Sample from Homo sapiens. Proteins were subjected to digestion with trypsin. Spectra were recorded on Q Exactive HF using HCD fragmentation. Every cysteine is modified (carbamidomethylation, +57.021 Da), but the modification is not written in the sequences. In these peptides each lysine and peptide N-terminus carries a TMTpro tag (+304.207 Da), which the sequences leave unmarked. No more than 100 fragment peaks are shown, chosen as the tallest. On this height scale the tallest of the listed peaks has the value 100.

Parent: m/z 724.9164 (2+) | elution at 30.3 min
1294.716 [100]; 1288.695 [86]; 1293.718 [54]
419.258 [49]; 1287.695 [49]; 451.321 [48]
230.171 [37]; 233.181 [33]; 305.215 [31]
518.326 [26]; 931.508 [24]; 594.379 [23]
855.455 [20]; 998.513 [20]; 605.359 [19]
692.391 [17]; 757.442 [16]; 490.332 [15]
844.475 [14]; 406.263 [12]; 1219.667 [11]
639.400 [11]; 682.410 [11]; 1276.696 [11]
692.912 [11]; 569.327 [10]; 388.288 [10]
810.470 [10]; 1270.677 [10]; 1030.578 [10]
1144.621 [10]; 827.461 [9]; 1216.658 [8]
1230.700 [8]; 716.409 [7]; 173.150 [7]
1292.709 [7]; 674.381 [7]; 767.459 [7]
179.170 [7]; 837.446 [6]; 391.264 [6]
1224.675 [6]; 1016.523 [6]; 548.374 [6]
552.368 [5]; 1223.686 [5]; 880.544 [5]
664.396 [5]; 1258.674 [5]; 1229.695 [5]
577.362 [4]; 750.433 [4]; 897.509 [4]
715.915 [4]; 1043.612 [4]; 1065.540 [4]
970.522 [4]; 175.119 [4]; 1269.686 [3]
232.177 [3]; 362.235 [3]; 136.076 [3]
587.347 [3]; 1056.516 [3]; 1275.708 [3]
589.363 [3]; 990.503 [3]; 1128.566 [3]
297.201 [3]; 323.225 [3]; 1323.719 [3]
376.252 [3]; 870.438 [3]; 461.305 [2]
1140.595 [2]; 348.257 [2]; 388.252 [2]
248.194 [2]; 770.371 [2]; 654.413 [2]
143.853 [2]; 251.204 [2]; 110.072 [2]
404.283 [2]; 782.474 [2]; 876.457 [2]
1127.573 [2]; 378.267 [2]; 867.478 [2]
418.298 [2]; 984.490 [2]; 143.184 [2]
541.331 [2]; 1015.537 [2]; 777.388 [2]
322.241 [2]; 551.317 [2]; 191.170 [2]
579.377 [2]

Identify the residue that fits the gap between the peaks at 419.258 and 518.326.
The step is 99.068; valine (V) has residue mass 99.068 and matches it.

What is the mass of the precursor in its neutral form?
1447.818 Da, calculated as (m/z − 1.00728) × 2.

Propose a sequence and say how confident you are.
#1 NVSSYE[Methyl]K, good

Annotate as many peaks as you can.
b1 = 419.258, y1 = 451.321, cleaved tag = 305.215, b2 = 518.326, y5 = 931.508, y2 = 594.379, b5 = 855.455, b6 = 998.513, b3 = 605.359, b4 = 692.391, y3 = 757.442, a2 = 490.332, y4 = 844.475, y6 = 1030.578, a5 = 827.461, prec-NH3++ = 716.409, b4-H2O = 674.381, b5-H2O = 837.446, a1 = 391.264, a4 = 664.396, a3 = 577.362, prec-H2O++ = 715.915, a6 = 970.522, imm. Y = 136.076, b3-H2O = 587.347

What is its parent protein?
Protein kinase C and casein kinase substrate in neurons protein 2 (PACSIN2, Q9UNF0), residues 384 to 390.